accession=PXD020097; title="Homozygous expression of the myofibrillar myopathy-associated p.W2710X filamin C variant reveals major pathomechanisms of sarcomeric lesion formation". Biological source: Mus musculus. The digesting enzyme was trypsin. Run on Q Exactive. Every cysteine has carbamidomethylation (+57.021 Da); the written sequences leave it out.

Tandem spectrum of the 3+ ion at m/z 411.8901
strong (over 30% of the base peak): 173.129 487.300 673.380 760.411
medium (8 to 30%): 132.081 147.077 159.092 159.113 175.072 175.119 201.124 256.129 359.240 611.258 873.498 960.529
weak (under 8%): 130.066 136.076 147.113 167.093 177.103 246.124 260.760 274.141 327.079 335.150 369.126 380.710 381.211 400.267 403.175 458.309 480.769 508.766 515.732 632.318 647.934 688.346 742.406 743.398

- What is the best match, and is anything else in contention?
  SSVSLSWSRPK, probability 99%

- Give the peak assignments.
  147.113: y_1 | 400.267: y_3 | 487.300: y_4 | 673.380: y_5 | 760.411: y_6 | 380.710: y_6++ | 873.498: y_7 | 960.529: y_8 | 480.769: y_8++ | 175.072: b_2 | 274.141: b_3 | 742.406: y_6-H2O | 256.129: b_3-H2O | 147.077: a_2 | 173.129: int(SL-CO) | 201.124: int(SL) | 159.092: imm. W

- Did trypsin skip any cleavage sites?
  None present.

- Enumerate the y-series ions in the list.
  y1, y3, y4, y5, y6, y7 and y8.

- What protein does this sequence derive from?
  Titin (Ttn, A2ASS6), residues 32133 to 32143.

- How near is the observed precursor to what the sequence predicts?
  Error -2.3 ppm vs. calculated m/z 411.8911.